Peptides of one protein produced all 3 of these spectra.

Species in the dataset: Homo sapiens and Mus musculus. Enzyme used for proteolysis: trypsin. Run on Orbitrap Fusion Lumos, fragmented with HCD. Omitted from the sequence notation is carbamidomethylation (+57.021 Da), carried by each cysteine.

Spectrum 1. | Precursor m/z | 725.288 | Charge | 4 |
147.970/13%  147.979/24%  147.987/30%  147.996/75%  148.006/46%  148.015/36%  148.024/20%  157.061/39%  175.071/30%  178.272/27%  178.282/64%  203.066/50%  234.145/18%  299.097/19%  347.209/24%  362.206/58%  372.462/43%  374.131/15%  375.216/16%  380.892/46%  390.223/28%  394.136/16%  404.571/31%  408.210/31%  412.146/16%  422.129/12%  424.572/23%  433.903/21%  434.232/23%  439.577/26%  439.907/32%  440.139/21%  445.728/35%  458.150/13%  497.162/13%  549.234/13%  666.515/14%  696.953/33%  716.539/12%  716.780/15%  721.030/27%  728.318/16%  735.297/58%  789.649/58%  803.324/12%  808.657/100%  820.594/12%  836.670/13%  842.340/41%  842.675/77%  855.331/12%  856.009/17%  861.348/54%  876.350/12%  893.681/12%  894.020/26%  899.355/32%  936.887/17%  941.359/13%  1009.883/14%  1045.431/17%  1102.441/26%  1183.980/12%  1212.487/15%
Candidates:
  SDNGTGYDTDSSQDSRDRGNSCDSSSK (0.99)
Peak identities: a(2) = 175.071, b(2) = 203.066, y(2) = 234.145, b(3)-H2O = 299.097, b(4) = 374.131, y(4) = 408.210, b(5)-NH3 = 458.150, y(10)^2 = 549.234, y(19)^3 = 696.953, parent-NH3^4 = 721.030, y(13)^2 = 728.318, y(20)^3 = 735.297, y(21)^3 = 789.649, y(22)^3 = 808.657, y(23)^3 = 842.340, y(23)^3 isotope = 842.675, y(24)^3 = 861.348, y(25)^3 = 899.355, y(17)^2 = 936.887, y(9) = 941.359, y(20)^2 = 1102.441, y(21)^2 = 1183.980, y(11) = 1212.487

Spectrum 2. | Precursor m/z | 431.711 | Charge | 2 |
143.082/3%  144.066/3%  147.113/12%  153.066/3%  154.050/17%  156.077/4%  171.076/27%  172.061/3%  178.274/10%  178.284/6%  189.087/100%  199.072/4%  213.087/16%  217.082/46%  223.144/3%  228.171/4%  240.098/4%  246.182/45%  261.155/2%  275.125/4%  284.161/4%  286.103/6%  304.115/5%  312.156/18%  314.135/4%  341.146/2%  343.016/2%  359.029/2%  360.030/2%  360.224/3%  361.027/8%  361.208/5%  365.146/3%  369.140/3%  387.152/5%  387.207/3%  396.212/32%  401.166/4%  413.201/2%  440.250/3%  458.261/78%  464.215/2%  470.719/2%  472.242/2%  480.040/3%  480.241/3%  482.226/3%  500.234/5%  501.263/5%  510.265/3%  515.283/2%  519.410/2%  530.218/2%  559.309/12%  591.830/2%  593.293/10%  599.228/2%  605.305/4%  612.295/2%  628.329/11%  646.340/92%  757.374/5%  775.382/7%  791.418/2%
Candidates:
  SESTPDVK (0.99)
Peak identities: y(1) = 147.113, a(2) = 189.087, b(2)-H2O = 199.072, internal PD = 213.087, b(2) = 217.082, y(2)-H2O = 228.171, y(2) = 246.182, b(3)-H2O = 286.103, b(3) = 304.115, internal PDV = 312.156, internal TPD = 314.135, y(3) = 361.208, b(4)-H2O = 387.152, internal STPD = 401.166, internal TPDV = 413.201, y(4)-H2O = 440.250, y(4) = 458.261, y(5) = 559.309, b(6)-H2O = 599.228, y(6)-H2O = 628.329, y(6) = 646.340, y(7)-H2O = 757.374, y(7) = 775.382

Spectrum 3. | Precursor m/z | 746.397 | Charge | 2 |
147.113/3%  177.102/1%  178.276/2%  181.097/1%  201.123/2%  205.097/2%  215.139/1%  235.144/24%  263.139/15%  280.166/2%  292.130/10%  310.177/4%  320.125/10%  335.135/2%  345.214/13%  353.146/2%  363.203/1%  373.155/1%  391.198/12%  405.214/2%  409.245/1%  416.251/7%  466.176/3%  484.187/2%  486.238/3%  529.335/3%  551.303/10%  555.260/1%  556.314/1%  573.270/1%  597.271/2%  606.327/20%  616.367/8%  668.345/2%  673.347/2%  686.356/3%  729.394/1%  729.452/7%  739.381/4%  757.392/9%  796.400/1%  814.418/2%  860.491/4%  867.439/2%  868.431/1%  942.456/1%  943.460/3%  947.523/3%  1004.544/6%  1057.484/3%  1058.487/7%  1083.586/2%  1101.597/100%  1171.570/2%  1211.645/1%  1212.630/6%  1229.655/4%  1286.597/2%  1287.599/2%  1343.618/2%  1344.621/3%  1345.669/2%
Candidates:
  VYQPGSMLSLAPTK (0.99)
Peak identities: y(1) = 147.113, internal LS = 201.123, a(2) = 235.144, b(2) = 263.139, internal YQ = 292.130, y(3) = 345.214, a(3) = 363.203, internal PGSM = 373.155, b(3) = 391.198, y(4) = 416.251, internal PGSML = 486.238, y(5) = 529.335, y(11)^2 = 551.303, internal PGSMLS = 573.270, y(12)-H2O^2 = 606.327, y(6) = 616.367, y(7) = 729.452, y(8) = 860.491, y(9) = 947.523, y(10) = 1004.544, y(11)-H2O = 1083.586, y(11) = 1101.597, y(12)-H2O = 1211.645, y(12)-NH3 = 1212.630, y(12) = 1229.655
Further peaks fit a co-eluting peptide: FGDLDEQEFVYK (2+), giving b(2) = 205.097, y(2) = 310.177, b(3) = 320.125, y(3) = 409.245, y(4) = 556.314, y(7) = 942.456, y(8) = 1057.484

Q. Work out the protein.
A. Ubiquitin carboxyl-terminal hydrolase 53 (USP53, Q70EK8, Homo sapiens).

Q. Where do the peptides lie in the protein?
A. VYQPGSMLSLAPTK (17-30), SDNGTGYDTDSSQDSRDRGNSCDSSSK (552-578), SESTPDVK (940-947).

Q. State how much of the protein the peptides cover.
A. That is 49 of 1073 residues, so 5%.